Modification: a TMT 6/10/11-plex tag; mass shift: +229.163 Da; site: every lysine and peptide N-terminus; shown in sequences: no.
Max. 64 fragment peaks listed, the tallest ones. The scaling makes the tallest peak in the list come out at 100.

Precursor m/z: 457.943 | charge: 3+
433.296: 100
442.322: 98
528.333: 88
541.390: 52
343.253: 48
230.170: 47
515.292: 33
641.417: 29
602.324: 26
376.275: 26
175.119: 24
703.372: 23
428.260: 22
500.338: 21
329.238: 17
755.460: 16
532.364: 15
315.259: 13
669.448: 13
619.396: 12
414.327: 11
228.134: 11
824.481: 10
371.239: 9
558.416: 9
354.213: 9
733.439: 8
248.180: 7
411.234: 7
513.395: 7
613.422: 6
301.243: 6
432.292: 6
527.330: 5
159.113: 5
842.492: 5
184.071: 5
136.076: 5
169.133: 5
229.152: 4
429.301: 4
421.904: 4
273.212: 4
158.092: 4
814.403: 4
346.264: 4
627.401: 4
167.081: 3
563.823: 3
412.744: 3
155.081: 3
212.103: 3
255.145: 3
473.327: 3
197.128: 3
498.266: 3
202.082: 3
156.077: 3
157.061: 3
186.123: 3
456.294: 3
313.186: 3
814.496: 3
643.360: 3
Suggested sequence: LVVQTSSGPVR (0.99)
Modified residues: only the fixed ones
Elemental formula: C57[13C]4H107N16[15N]O18
Calculated monoisotopic mass: 1370.8085 Da
Explained intensity: 51%
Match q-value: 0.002
Precursor neutral mass: 1370.807 Da
Peak assignments:
155.081: internal-GP
158.092: y1-NH3
169.133: internal-PV-CO
175.119: y1
186.123: y3^2
197.128: internal-PV
228.134: internal-VQ
230.170: intact tag
315.259: a1
343.253: b1
354.213: y3-NH3
371.239: y3
411.234: y4-NH3
414.327: a2
428.260: y4
442.322: b2
498.266: y5-NH3
513.395: a3
515.292: y5
541.390: b3
602.324: y6
669.448: b4
703.372: y7
814.403: y8-NH3

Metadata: Taxon: Drosophila melanogaster. The sample: run type: fraction series; strain: w1118; material: thorax (skeletal muscle), male; mixed conditions: age 1 week and 8 weeks; fraction: 2. The sample was digested using trypsin. Measured on Orbitrap Fusion (HCD).